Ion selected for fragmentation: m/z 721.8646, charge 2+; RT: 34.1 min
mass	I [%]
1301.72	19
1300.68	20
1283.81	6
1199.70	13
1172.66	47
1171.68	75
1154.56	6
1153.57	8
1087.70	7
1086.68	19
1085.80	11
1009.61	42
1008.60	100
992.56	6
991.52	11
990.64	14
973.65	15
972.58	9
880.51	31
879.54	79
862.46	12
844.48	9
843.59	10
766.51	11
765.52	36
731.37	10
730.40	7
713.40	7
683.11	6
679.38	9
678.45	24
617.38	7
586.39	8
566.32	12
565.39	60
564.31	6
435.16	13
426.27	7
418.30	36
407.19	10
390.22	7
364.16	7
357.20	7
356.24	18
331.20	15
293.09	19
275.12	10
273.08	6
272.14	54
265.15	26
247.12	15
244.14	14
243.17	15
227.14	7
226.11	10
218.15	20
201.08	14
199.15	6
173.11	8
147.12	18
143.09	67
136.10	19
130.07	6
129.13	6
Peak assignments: y1-H2O = 129.13, y1-NH3 = 130.07, imm Y = 136.10, b2 = 143.09, y1 = 147.12, y2-NH3 = 201.08, y2 = 218.15, b3 = 272.14, y3 = 331.20, a4 = 407.19, y4 = 418.30, b4 = 435.16, b5 = 564.31, y5 = 565.39, y5 isotope = 566.32, y10++ = 586.39, y6 = 678.45, y6 isotope = 679.38, y7 = 765.52, y7 isotope = 766.51, y8-NH3 = 862.46, y8 = 879.54, y8 isotope = 880.51, y9-H2O = 990.64, y9 = 1008.60, y9 isotope = 1009.61, y10-H2O = 1153.57, y10 = 1171.68, y10 isotope = 1172.66, y11 = 1300.68, y11 isotope = 1301.72
First choice: AAEYENSIFSLAK [0.99]
Modified residues: none | Chemical formula: C65H99N15O22 | Calculated mass: 1441.7089 Da | Mass error: +4.0 ppm | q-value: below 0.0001 | From protein: A-type ATP synthase subunit D (atpD, A9A2Q8) | Neutral mass: 1441.715 Da | Order not fixed by the main ion series: none

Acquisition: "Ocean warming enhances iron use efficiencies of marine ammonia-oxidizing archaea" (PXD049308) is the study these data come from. The material is from Nitrosopumilus maritimus SCM1. Conditions of this sample: strain: SCM1; material: whole cells; medium: trace metal clean medium with 1 mM ammonia. The peptides result from digestion with trypsin. Recorded on Orbitrap Fusion. Fragment m/z values are accurate only to about 0.5.